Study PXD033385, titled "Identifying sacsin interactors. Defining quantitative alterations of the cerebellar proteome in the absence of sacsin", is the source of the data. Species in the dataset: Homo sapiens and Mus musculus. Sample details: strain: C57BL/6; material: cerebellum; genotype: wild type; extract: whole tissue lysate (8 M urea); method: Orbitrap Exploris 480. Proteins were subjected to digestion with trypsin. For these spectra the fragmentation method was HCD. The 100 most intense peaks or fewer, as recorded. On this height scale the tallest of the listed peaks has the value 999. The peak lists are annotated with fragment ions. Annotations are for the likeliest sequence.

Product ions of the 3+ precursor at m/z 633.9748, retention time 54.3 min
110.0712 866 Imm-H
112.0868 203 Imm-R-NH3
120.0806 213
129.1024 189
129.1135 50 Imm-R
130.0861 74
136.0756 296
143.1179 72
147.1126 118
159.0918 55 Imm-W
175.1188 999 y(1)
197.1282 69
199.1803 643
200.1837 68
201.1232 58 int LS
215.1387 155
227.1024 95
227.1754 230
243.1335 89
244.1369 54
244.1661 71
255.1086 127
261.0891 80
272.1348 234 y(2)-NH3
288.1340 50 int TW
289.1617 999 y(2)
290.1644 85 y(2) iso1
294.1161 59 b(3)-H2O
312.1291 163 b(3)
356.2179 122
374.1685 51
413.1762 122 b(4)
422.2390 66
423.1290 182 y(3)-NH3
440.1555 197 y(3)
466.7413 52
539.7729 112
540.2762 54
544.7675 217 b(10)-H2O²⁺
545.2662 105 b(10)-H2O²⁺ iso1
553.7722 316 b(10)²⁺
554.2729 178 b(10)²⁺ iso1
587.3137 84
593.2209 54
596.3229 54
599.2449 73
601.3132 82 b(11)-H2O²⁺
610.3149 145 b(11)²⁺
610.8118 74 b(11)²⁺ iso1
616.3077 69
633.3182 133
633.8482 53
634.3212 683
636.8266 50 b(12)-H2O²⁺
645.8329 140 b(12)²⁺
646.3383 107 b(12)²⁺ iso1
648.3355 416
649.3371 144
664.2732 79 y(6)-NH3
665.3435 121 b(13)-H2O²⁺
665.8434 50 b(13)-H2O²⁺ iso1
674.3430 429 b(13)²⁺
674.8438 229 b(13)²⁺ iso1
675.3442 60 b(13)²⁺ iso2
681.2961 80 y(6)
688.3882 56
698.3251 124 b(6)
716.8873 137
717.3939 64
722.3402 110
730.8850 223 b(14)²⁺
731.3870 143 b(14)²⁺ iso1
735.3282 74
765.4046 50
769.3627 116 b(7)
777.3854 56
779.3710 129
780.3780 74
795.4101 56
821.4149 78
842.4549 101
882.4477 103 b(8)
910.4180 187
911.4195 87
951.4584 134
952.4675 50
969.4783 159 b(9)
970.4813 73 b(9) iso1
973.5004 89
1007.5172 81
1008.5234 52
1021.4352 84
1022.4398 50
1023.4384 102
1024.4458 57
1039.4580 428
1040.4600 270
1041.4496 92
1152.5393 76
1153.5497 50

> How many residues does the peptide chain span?
It has 17 residues.

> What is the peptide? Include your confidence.
SSHTWVALSHIAGLC[Trioxidation]NR
Conf.: 0.90

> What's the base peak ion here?
The ion observed at m/z 175.1188 is y(1). It represents the last residue (R), charge 1+.

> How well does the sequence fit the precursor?
The error is -1.7 ppm, given a calculated m/z of 633.9759.

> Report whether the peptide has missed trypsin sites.
Zero missed sites.